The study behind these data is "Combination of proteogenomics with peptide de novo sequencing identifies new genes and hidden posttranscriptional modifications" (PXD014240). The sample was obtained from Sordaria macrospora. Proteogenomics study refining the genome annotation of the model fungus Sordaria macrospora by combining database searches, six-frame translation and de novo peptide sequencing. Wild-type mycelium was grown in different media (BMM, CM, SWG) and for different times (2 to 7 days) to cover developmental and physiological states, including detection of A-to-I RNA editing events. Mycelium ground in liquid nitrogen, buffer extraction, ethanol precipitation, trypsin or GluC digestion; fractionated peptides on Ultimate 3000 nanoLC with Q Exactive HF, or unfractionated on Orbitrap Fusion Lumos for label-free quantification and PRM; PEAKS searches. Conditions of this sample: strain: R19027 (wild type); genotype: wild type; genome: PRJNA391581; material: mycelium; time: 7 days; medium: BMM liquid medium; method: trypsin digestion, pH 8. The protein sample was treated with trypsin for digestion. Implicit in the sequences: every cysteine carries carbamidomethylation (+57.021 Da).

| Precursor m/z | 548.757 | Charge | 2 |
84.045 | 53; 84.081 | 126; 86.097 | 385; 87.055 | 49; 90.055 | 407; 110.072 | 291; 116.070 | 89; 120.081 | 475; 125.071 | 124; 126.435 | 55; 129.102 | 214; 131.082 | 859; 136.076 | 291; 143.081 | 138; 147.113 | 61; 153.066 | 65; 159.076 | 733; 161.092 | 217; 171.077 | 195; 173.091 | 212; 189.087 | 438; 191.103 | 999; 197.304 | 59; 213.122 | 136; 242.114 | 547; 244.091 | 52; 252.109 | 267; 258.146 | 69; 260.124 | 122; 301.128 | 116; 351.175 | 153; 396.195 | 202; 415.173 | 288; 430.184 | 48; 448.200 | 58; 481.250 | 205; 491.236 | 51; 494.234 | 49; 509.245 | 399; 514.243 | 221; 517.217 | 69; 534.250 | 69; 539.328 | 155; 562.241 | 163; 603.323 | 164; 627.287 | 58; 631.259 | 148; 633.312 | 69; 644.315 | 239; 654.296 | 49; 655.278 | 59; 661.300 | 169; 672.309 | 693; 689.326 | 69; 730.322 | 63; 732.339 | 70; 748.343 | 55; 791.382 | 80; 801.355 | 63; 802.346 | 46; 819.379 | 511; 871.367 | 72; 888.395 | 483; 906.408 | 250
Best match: SAVNHYFSTA
P(correct): 99%
PTMs: none; Elemental formula: C49H69N13O16; Theoretical neutral mass: 1095.4985 Da; Matched intensity: 72%; Measured neutral mass: 1095.499 Da; Cleavage: one end was not made by the enzyme
Fragment assignments: 87.055 (N immonium), 90.055 (y1), 110.072 (H immonium), 120.081 (F immonium), 131.082 (a2), 136.076 (Y immonium), 159.076 (b2), 161.092 (int(ST-CO)), 171.077 (int(ST-H2O)), 173.091 (y2-H2O), 189.087 (int(ST)), 191.103 (y2), 252.109 (int(NH)), 258.146 (b3), 260.124 (y3-H2O), 301.128 (int(HY)), 351.175 (int(VNH)), 415.173 (int(NHY)), 448.200 (int(HYF)), 481.250 (a5), 491.236 (b5-H2O), 509.245 (b5), 514.243 (int(VNHY)), 562.241 (int(NHYF)), 644.315 (a6), 654.296 (b6-H2O), 655.278 (b6-NH3), 672.309 (b6), 791.382 (a7), 802.346 (b7-NH3), 819.379 (b7), 888.395 (b8-H2O), 906.408 (b8)